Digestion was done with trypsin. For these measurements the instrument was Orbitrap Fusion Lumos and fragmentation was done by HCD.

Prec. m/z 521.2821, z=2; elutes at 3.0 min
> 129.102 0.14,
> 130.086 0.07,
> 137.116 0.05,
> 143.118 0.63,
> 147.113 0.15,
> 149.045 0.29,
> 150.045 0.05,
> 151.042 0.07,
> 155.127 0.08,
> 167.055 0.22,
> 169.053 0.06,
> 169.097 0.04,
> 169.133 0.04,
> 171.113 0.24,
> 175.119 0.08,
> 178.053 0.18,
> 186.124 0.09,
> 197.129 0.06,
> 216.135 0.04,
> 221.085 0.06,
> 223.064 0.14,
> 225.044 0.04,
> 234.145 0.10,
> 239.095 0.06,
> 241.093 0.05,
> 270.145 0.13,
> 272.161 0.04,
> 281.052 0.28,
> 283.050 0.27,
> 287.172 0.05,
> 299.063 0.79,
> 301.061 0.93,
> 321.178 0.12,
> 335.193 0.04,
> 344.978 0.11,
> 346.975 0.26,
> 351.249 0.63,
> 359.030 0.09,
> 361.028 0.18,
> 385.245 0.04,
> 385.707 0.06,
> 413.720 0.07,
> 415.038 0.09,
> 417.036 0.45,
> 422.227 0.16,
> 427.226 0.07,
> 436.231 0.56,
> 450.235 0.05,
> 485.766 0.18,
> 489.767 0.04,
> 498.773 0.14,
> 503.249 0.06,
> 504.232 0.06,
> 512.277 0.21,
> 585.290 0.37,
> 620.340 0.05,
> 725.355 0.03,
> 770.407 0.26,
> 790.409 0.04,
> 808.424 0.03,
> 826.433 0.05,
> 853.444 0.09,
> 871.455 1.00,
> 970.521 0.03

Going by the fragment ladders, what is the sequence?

For precursor m/z 521.2821 and charge 2+: neutral mass 1040.550 Da.

y ladder as read from the C-terminus, with water plus a proton (19.018) as the base:
y1 147.113: +128.095 = K
y2 234.145: +87.032 = S
y3 321.178: +87.033 = S
y4 422.227: +101.049 = T
y5 585.290: +163.063 = Y
y6 770.407: +185.117 = K(+57.02)
y7 871.455: +101.048 = T
y8 970.521: +99.066 = V
Beyond the last y ion, up to the whole peptide (MH+): 71.04 = A

Stepping through the b ions from the N-terminus, beginning from a proton (1.007):
b2 171.113: +170.106 = perhaps A + V, or G + L/I (order unknown)
b3 272.161: +101.048 = T
b(n) 620.340: +348.179 = an unassigned stretch
b(n) 808.424: +188.084 = perhaps S + T (order unknown)
Mass difference, last b ion to MH+ minus H2O: 215.12 = perhaps K + S (order unknown)

With a calculated mass of 1040.550 Da, AVTK(cam)YTSSK is the matched peptide.

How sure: 0.90
Annotated peaks: 129.102 = y1-H2O, 130.086 = y1-NH3, 143.118 = a2, 147.113 = y1, 171.113 = b2, 216.135 = y2-H2O, 234.145 = y2, 272.161 = b3, 287.172 = int(TK(cam)), 321.178 = y3, 385.707 = y6²⁺, 422.227 = y4, 427.226 = y7-H2O²⁺, 436.231 = y7²⁺, 450.235 = int(TK(cam)Y), 485.766 = y8²⁺, 512.277 = p-H2O²⁺, 585.290 = y5, 620.340 = b5, 770.407 = y6, 790.409 = b7-H2O, 808.424 = b7, 853.444 = y7-H2O, 871.455 = y7, 970.521 = y8